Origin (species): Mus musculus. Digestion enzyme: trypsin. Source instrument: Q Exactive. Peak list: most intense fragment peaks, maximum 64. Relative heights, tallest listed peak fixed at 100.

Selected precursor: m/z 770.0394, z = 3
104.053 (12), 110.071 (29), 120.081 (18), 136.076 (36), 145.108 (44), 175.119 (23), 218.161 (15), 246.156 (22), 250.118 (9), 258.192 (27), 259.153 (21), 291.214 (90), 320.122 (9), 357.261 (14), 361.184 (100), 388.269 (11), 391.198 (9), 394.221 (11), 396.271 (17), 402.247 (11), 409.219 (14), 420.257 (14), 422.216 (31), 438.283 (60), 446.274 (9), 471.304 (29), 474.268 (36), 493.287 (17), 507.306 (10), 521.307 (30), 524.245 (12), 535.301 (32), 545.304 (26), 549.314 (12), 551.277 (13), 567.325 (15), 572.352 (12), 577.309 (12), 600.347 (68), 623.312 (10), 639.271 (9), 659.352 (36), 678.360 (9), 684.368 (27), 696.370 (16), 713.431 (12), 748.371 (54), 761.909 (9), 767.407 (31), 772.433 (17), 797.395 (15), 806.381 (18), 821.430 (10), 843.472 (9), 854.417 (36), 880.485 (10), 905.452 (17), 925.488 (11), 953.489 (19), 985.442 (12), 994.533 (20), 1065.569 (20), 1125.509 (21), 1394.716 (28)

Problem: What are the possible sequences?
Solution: (itraq4)-NYIFDGVMVC(cam)SGHYTEK(itraq4) (high, 99%)

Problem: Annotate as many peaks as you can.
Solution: 291.214 -> y1, 145.108 -> intact tag, 854.417 -> b6, 136.076 -> imm(Y), 535.301 -> b3, 422.216 -> b2, 521.307 -> y3, 110.071 -> imm(H), 684.368 -> y4, 259.153 -> b1, 1125.509 -> y8, 953.489 -> b7, 120.081 -> imm(F), 797.395 -> b5, 420.257 -> y2, 104.053 -> imm(M), 925.488 -> a7, 402.247 -> y2-18, 394.221 -> a2, 507.306 -> a3, 821.430 -> y5, 320.122 -> internal FDG

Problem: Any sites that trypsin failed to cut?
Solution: No missed cleavages.

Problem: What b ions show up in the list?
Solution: b1, b2, b3, b5, b6 and b7.